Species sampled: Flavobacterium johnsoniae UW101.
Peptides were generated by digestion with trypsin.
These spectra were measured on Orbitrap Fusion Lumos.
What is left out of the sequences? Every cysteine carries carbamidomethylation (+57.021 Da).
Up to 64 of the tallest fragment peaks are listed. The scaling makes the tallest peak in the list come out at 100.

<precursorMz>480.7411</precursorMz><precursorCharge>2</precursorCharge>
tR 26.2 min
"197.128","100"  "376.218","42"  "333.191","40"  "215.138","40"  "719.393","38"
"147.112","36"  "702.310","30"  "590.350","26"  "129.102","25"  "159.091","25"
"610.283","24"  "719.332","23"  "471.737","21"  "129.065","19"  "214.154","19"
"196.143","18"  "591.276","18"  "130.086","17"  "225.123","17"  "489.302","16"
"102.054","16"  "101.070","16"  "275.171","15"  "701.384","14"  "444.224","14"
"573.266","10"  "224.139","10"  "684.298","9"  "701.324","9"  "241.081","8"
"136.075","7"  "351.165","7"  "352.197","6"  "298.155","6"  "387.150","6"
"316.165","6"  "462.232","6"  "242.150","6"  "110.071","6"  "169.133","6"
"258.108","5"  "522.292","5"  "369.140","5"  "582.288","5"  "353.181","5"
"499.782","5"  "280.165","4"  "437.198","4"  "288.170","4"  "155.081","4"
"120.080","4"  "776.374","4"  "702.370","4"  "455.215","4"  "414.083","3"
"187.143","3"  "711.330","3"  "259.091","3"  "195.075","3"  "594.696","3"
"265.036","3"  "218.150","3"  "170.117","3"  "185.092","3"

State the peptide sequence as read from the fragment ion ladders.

In neutral form, the 2+ precursor at m/z 480.7411 has a mass of 959.468 Da.

Start at 19.018 (water plus a proton) and follow the y series from the C-terminus:
y1 147.112: +128.094 = K
y2 333.191: +186.079 = W
y3 462.232: +129.041 = E
y4 591.276: +129.044 = E
y5 719.332: +128.056 = Q
From the final y ion to the full peptide (MH+): 241.14 = a mass that would fit L/I + Q

Sequence with mass gaps: [gap 241.14]QEEWK.

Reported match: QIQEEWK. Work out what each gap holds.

241.14 = QI (calculated 241.143)
The peptide's calculated mass is 959.471 Da.

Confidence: confident
Peak identities: 147.112 y1, 333.191 y2, 462.232 y3, 591.276 y4, 719.332 y5, 242.150 b2, 129.102 y1-18, 130.086 y1-17, 316.165 y2-17, 444.224 y3-18, 573.266 y4-18, 701.324 y5-18, 702.310 y5-17, 351.165 y5-18^2+, 224.139 b2-18, 225.123 b2-17, 352.197 b3-18, 353.181 b3-17, 610.283 b5-18, 101.070 a1, 214.154 a2, 471.737 precursor-18^2+, 241.081 EE-18 internal, 258.108 QE internal, 259.091 EE internal, 369.140 QEE-18 internal, 387.150 QEE internal, 102.054 E immonium, 159.091 W immonium
Probably co-isolated: EIETITGAK, charge 2, m/z 481.26; its peaks: 218.150 y2, 275.171 y3, 376.218 y4, 489.302 y5, 590.350 y6, 719.393 y7